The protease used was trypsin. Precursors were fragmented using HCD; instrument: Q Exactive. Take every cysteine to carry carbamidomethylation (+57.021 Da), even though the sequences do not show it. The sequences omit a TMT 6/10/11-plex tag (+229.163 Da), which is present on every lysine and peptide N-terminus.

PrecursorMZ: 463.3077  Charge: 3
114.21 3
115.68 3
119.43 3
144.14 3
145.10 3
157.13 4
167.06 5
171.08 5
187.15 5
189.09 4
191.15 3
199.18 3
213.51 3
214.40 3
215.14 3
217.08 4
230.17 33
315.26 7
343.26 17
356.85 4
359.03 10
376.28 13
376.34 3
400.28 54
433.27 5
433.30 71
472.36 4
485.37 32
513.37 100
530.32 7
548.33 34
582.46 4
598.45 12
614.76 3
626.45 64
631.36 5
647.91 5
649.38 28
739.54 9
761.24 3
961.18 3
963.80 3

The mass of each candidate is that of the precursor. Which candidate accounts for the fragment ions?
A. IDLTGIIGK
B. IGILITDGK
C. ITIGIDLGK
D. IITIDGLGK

B, i.e. IGILITDGK.

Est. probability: 0.98
Assignments: 376.28 is y1, 433.30 is y2, 548.33 is y3, 649.38 is y4, 343.26 is b1, 400.28 is b2, 513.37 is b3, 626.45 is b4, 739.54 is b5, 530.32 is y3-18, 631.36 is y4-18, 315.26 is a1, 485.37 is a3, 598.45 is a4, 187.15 is int. IT-28, 189.09 is int. TD-28, 215.14 is int. IT, 217.08 is int. TD, 230.17 is whole tag